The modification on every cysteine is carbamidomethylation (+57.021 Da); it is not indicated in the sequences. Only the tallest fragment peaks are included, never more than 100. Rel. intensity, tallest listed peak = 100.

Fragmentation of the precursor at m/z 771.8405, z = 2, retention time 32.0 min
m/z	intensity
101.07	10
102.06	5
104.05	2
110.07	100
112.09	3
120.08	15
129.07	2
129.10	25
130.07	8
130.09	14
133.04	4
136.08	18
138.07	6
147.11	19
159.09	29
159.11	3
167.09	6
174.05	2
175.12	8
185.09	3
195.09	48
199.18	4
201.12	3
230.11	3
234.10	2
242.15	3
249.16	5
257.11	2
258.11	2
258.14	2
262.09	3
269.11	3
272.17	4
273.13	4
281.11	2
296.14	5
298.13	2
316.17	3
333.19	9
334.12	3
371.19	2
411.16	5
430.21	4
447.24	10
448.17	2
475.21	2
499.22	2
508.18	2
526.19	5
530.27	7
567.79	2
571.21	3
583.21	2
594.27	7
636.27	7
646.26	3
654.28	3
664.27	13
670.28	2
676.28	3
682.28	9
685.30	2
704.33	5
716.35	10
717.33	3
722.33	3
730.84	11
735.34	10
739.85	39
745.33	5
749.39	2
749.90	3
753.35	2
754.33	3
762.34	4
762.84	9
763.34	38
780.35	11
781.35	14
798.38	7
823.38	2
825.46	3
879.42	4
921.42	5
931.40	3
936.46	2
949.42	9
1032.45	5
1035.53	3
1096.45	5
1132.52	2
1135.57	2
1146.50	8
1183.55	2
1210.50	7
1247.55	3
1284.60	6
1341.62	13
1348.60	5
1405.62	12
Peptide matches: not identified
Precursor neutral mass: 1541.666 Da

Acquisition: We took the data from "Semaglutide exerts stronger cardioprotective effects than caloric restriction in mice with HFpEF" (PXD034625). Taxonomy: Mus musculus. Sample conditions: material: blood plasma. The proteins underwent trypsin digestion. The data were collected using HCD fragmentation.